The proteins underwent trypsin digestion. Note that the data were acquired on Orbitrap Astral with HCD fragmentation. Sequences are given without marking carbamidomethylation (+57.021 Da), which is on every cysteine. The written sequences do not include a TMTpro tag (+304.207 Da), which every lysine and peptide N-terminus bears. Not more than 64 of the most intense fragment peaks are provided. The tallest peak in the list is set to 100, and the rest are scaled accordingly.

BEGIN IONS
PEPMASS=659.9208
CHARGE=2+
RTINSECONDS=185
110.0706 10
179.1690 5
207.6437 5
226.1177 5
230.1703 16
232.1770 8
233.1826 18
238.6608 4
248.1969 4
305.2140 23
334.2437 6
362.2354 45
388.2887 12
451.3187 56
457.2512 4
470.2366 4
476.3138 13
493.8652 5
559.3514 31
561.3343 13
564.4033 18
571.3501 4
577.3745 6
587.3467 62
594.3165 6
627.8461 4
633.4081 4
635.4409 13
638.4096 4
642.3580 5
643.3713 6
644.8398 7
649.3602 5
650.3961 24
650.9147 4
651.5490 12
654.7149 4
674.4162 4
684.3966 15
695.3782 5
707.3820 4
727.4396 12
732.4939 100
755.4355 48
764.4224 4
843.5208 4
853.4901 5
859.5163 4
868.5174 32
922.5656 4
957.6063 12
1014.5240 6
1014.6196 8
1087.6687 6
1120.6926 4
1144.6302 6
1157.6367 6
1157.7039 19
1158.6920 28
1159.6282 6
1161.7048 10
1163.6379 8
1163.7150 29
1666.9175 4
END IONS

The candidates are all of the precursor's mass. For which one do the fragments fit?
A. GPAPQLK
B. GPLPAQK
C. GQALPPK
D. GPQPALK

D: GPQPALK. Matching b and y ions: 6 for A, 4 for B, 6 for C and 10 for D.

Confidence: firm
Assignments: 226.1177 (internal-PQ); 305.2140 (cleaved tag); 334.2437 (a1); 362.2354 (b1); 451.3187 (y1); 559.3514 (a3); 564.4033 (y2); 587.3467 (b3); 635.4409 (y3); 650.9147 (parent-H2O²⁺); 684.3966 (b4); 727.4396 (a5); 732.4939 (y4); 755.4355 (b5); 843.5208 (y5-NH3); 868.5174 (b6); 957.6063 (y6)